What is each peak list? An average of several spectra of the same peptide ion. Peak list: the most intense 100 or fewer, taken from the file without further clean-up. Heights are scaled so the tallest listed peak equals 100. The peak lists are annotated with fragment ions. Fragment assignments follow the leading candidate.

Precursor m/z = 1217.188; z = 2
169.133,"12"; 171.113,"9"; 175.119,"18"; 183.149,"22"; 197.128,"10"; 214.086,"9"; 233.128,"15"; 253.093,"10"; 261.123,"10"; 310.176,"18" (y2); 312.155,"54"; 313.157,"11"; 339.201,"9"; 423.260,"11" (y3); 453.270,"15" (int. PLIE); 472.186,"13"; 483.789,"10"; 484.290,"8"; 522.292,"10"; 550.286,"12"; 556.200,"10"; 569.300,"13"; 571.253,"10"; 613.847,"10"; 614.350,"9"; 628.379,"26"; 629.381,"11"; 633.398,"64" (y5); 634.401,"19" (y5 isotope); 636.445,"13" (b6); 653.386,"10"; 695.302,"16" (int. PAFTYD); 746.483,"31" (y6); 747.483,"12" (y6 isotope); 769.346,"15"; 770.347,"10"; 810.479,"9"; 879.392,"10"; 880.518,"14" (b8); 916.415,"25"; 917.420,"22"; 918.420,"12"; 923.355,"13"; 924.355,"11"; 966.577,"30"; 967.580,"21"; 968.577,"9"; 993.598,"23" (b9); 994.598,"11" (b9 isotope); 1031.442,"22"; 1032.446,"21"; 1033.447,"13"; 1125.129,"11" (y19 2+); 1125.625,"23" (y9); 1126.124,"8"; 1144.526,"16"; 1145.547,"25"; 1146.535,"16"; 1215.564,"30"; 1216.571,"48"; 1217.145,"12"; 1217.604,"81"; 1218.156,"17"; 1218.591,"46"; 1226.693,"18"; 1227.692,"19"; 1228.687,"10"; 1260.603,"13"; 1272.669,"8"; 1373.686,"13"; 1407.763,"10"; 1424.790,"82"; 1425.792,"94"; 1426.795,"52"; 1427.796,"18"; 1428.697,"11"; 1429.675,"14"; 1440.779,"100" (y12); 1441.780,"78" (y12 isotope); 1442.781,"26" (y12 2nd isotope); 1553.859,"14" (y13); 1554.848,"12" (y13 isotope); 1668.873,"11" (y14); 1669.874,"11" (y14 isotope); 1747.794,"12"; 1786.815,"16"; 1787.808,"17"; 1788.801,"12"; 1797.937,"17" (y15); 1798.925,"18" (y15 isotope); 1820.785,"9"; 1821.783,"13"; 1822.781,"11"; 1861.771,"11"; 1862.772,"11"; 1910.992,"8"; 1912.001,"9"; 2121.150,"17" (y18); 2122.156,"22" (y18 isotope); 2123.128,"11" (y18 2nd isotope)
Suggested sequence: AIKPLIEDIPAFTYDLPLLYK
Confidence: almost certain
PTMs: none
Elemental formula: C119H185N23O31
Calculated monoisotopic mass: 2432.3607 Da
Explained intensity: 31%
Protein's organism: Escherichia coli
Order not fixed by the main ion series: A1-I2, P4-I6, P10-F12, T13-D15, P17-L18, Y20-K21

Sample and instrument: Species sampled: Escherichia coli. Fragmentation mode: HCD.